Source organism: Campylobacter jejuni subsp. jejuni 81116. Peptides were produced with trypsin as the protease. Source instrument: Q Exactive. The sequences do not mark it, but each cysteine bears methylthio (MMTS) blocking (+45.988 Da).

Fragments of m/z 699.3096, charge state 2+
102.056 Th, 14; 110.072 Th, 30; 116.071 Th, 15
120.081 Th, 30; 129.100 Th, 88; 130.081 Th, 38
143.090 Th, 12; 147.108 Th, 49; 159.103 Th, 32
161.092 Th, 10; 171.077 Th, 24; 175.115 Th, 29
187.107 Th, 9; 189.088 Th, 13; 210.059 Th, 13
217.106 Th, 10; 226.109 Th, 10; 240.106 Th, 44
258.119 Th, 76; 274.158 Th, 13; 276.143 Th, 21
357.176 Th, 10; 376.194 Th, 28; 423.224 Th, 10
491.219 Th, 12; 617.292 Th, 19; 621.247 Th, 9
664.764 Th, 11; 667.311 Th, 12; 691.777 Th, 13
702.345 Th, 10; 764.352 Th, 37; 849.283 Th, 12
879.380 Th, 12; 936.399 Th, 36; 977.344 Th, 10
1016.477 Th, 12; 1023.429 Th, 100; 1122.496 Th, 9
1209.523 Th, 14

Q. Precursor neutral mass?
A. Taking the proton mass 1.00728 off the m/z and then multiplying by 2 gives 1396.605 Da.

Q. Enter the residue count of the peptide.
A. Number of residues: 14.

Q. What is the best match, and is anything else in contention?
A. STSVSGDSSVDSNR (confident)

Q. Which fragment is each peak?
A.
376.194 → y3
491.219 → y4
764.352 → y7
879.380 → y8
936.399 → y9
1023.429 → y10
1122.496 → y11
1209.523 → y12
189.088 → b2
171.077 → b2-18
357.176 → b4-18
161.092 → a2

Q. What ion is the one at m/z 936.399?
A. The peak at m/z 936.399 belongs to y9, i.e. the last 9 residues (GDSSVDSNR), charge 1+.

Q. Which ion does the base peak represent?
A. m/z 1023.429, ion y10, the last 10 residues (SGDSSVDSNR), charge 1+.

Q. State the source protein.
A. Peptidoglycan-associated lipoprotein (pal, A0A5C4YEK4), residues 23 to 36; number of other genes with the same peptide: 1.

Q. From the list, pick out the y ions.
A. y3, y4, y7, y8, y9, y10, y11 and y12.